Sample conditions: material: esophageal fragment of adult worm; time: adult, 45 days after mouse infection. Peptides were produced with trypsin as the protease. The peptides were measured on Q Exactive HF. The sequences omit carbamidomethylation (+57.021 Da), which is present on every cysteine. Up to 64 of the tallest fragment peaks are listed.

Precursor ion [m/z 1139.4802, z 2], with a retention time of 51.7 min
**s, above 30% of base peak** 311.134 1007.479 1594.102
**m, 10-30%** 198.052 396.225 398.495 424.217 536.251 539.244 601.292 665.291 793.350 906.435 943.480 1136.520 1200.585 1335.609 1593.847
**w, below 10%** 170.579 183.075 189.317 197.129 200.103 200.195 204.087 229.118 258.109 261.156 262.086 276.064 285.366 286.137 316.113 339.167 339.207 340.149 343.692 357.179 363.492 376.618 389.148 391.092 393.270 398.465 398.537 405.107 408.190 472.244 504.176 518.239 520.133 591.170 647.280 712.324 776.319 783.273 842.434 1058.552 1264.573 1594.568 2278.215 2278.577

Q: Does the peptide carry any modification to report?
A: Yes. Modification list: cyclisation to pyroglutamate on the N-terminus and oxidation on M17.

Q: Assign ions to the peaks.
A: 261.156 (y2 +NK), 408.190 (y3 +M(+15.99)), 536.251 (y4 +Q), 665.291 (y5 +E), 793.350 (y6 +Q), 906.435 (y7 +L), 1007.479 (y8 +T), 1136.520 (y9 +E), 1264.573 (y10 +Q), 1335.609 (y11 +A), 183.075 (b2 +(-17.03)-QA), 311.134 (b3 +Q), 424.217 (b4 +I), 539.244 (b5 +D), 518.239 (y4-H2O), 601.292 (y5-CH4SO), 647.280 (y5-H2O), 776.319 (y6-NH3), 842.434 (y7-CH4SO), 943.480 (y8-CH4SO), 1200.585 (y10-CH4SO), 396.225 (a4), 200.103 (int(AQ)), 229.118 (int(ID)), 258.109 (int(QE)), 262.086 (int(M(+15.99)N)), 276.064 (int(DC)), 316.113 (int(DEA)), 389.148 (int(IDC)), 391.092 (int(DCD)), 405.107 (int(CDE)), 504.176 (int(IDCD)), 520.133 (int(DCDE))

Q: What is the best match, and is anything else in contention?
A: {"(-17.03)-QAQIDCDEAQETLQEQM(+15.99)NK": "secure"}

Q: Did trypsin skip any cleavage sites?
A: No.

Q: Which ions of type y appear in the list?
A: y2, y3, y4, y5, y6, y7, y8, y9, y10 and y11.

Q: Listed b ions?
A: b2, b3, b4 and b5.

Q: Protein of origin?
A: Tropomyosin-1 (P42637), residues 52 to 70; the same sequence is also encoded elsewhere (other genes: 2).